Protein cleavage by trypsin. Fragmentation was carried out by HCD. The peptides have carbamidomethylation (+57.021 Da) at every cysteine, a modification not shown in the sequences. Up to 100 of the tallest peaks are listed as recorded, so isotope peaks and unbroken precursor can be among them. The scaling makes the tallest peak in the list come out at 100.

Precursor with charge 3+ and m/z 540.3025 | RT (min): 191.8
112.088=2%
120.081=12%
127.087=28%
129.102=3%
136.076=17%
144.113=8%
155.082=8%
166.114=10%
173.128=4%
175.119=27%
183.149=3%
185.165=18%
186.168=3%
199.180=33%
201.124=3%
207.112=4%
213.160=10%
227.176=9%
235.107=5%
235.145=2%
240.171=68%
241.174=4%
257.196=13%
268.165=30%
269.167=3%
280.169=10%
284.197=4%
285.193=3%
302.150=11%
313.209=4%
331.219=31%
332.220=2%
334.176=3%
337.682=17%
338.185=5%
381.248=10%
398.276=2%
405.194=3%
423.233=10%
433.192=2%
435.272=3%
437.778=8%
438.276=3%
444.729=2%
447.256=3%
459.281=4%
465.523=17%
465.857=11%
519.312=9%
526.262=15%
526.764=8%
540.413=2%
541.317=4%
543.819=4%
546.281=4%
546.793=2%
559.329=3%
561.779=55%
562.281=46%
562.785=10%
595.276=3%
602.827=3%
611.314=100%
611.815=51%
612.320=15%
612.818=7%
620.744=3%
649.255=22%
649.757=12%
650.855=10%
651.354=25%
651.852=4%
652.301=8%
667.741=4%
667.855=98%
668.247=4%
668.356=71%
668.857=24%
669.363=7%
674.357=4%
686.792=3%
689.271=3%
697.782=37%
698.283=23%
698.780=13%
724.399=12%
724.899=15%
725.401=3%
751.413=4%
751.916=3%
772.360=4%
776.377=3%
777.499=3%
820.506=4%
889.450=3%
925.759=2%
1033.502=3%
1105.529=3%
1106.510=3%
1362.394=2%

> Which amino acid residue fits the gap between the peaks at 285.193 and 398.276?
A residue mass of 113.084, that of leucine or isoleucine (L/I), matches the observed gap of 113.083.

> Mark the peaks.
y1 (175.119), y2 (331.219), y2²⁺ (166.114), y4 (559.329), y4²⁺ (280.169), y5 (674.357), y5²⁺ (337.682), y7²⁺ (444.729), y8²⁺ (526.262), y9²⁺ (561.779), y10²⁺ (611.314), y11²⁺ (667.855), y12²⁺ (724.399), b2 (285.193), b3 (398.276), y2-H2O (313.209), y4-H2O (541.317), y6-NH3 (772.360), y8-H2O (1033.502), y9-NH3 (1105.529), b2-NH3 (268.165), b3-NH3 (381.248), b4-H2O²⁺ (240.171), a1 (144.113), a2 (257.196), IV-CO internal (185.165), LI-CO internal (199.180), AY-CO internal (207.112), IV internal (213.160), LI internal (227.176), AY internal (235.107), IVA internal (284.197), VAY internal (334.176), IVAY internal (447.256), imm(R-NH3) (112.088), imm(Y) (136.076), IV-CO internal 13C (186.168), b2-NH3 13C (269.167), y2 13C (332.220), y5²⁺ 13C (338.185), y8²⁺ 13C (526.764), y9²⁺ 13C (562.281), y9²⁺ 13C2 (562.785), y10²⁺ 13C (611.815), y10²⁺ 13C2 (612.320), y10²⁺ 13C3 (612.818), y11²⁺ 13C (668.356), y11²⁺ 13C2 (668.857), y11²⁺ 13C3 (669.363), y12²⁺ 13C (724.899), y12²⁺ 13C2 (725.401)

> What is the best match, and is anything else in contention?
1. (carb)-KLIVAYVDDLDRR, probability 0.99

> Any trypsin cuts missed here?
Count: 2. Location: after K1 and R12.